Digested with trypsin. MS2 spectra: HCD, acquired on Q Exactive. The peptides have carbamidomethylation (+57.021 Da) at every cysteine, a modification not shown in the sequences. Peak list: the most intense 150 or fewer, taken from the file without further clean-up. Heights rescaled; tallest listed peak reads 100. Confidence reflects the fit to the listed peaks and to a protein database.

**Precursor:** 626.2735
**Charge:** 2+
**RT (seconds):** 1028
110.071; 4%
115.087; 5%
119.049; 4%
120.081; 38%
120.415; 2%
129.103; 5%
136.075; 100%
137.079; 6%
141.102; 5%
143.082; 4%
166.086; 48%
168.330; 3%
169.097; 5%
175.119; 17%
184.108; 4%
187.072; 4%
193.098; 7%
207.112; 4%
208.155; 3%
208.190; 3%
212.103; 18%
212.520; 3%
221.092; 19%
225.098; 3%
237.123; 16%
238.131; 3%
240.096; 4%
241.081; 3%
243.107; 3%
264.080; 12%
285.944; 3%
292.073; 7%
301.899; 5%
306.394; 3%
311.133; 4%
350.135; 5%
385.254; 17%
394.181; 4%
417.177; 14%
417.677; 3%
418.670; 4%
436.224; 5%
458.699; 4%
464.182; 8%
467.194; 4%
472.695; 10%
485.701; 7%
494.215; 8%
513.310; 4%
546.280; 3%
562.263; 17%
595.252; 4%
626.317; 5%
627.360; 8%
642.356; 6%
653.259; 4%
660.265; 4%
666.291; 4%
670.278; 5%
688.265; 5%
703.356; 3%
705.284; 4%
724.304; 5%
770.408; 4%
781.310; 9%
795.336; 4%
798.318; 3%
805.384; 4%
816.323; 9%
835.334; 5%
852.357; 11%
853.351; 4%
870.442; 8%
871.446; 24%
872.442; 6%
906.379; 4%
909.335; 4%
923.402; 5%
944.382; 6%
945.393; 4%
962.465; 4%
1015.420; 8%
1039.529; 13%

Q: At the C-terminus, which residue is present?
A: F, that is, phenylalanine.

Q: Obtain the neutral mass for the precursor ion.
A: Computed: 1250.532 Da. Method: (m/z − 1.00728) × 2.

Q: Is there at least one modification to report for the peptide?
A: Modifications to report: none.

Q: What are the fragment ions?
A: y1 at 166.086, y2 at 237.123, b2 at 221.092, b3 at 350.135, b4 at 464.182, b6 at 688.265, b7 at 816.323, b8 at 944.382, b8^2 at 472.695, b9 at 1015.420, b7-H2O at 798.318, a2 at 193.098, int(AA-CO) at 115.087, int(AA) at 143.082, int(GE) at 187.072, int(SH) at 225.098, int(HQQ) at 394.181, Imm-H at 110.071, Imm-F at 120.081, Imm-Y at 136.075, Imm-Y+i at 137.079, b8+i at 945.393

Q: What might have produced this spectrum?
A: YGENSHQQAAF (secure)

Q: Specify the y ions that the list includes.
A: y1 and y2.